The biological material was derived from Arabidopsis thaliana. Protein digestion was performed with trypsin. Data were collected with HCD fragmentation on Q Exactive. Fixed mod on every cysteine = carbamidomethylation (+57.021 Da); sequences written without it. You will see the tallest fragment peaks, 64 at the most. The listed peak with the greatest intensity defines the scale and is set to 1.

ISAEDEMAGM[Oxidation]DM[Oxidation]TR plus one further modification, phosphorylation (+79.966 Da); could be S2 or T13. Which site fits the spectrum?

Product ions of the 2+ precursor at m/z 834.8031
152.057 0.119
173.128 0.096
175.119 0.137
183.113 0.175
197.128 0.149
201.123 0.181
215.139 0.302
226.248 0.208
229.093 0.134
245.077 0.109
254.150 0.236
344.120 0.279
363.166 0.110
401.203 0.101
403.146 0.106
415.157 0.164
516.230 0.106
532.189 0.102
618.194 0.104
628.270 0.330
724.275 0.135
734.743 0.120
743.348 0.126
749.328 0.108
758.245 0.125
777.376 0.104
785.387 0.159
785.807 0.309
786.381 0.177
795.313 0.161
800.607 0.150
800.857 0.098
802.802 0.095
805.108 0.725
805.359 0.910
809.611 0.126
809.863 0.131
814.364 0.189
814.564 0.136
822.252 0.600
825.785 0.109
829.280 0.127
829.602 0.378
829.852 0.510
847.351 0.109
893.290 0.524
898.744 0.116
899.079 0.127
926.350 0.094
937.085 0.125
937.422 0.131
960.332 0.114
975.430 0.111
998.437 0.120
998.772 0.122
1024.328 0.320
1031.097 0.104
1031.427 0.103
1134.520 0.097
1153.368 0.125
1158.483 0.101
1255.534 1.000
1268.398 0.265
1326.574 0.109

The peptide is ISAEDEMAGM[Oxidation]DM[Oxidation]T[Phospho]R; the site is T13. Checked against y6 at 822.252, y7 at 893.290 and y8 at 1024.328: T13 fits, no fit for S2.

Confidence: 0.99
Fragment ions: y1 175.119; y4 618.194; y6 822.252; y7 893.290; y8 1024.328; y9 1153.368; y10 1268.398; y12++ 734.743; b2 201.123; b4 401.203; b5 516.230; b8 847.351; y6-H3PO4 724.275; y7-H3PO4 795.313; y8-H3PO4 926.350; y8-CH4SO 960.332; b2-H2O 183.113; b3-H2O 254.150; a2 173.128; precursor-H3PO4++ 785.807; precursor-CH4SO++ 802.802; internal-SAED 403.146